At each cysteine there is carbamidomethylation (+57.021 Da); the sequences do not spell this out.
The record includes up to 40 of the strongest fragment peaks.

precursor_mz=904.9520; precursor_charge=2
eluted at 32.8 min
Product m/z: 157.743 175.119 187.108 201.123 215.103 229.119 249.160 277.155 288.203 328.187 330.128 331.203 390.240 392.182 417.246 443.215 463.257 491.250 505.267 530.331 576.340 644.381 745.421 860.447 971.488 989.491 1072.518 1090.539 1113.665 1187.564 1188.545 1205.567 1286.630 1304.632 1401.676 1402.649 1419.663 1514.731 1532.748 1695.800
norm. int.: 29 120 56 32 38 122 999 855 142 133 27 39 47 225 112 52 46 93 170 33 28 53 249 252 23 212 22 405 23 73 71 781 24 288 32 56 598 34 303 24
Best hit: IYIDVDTEDTNIELR, 99%
Modified residues: none; Bonds covered: 13 of 14; Neutral mass: 1807.889 Da; Specificity: one end was not made by the enzyme; Residues whose order the peaks leave open: T10-N11
Assigned peaks: 175.119: y1 | 187.108: int(DV-CO) | 201.123: int(ID-CO) | 215.103: int(DV) | 229.119: int(ID) | 249.160: a2 | 277.155: b2 | 288.203: y2 | 328.187: int(IDV) | 330.128: int(DVD) | 390.240: b3 | 392.182: int(YID) | 417.246: y3 | 443.215: int(IDVD) | 491.250: int(YIDV) | 505.267: b4 | 530.331: y4 | 745.421: y6 | 860.447: y7 | 971.488: y8-H2O | 989.491: y8 | 1090.539: y9 | 1187.564: y10-H2O | 1188.545: y10-NH3 | 1205.567: y10 | 1286.630: y11-H2O | 1304.632: y11 | 1419.663: y12 | 1514.731: y13-H2O | 1532.748: y13 | 1695.800: y14

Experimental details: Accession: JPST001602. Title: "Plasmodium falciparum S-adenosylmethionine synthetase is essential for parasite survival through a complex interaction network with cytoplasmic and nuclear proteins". Conditions of this sample: organism: Plasmodium falciparum; strain: NF54; extract: streptavidin pull-down of biotinylated proteins; method: nanoLC-MS/MS Orbitrap Exploris 480 DDA positive mode. Enzyme: trypsin. Fragmentation was carried out by HCD.